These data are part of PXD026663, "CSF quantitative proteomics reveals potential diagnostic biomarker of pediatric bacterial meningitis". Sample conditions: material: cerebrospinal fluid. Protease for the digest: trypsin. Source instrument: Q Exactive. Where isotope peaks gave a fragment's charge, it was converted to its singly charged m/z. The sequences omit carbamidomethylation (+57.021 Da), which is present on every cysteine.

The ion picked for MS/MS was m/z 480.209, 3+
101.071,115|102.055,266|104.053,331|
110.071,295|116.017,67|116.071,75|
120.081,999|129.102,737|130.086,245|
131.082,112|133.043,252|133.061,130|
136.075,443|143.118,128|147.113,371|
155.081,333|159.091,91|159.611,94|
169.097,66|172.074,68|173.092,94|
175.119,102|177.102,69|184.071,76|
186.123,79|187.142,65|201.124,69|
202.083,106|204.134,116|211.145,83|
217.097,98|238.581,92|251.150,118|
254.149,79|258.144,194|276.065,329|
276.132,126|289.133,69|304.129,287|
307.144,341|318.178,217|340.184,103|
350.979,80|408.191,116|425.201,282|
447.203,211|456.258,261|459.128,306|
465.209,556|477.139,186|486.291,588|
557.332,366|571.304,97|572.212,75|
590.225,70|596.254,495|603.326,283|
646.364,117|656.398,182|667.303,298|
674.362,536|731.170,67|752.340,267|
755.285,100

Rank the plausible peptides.
DCNSLPGVMGTCK
Probability: 0.99

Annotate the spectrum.
mz,ion
104.053,imm(M)
129.102,y1-H2O
130.086,y1-NH3
133.043,imm(C(cam))
147.113,y1
254.149,internal PGV
276.065,b2
289.133,y2-H2O
307.144,y2
408.191,y3
425.201,y8²⁺
447.203,y4-H2O
459.128,b4-H2O
465.209,y4
477.139,b4
572.212,b5-H2O
590.225,b5
596.254,y5
752.340,y7

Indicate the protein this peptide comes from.
Ephrin type-A receptor 4 (EPHA4, P54764), residues 107 to 119.

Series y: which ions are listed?
y1, y2, y3, y4, y5, y7 and y8.

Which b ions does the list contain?
b2, b4 and b5.

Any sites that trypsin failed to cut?
No.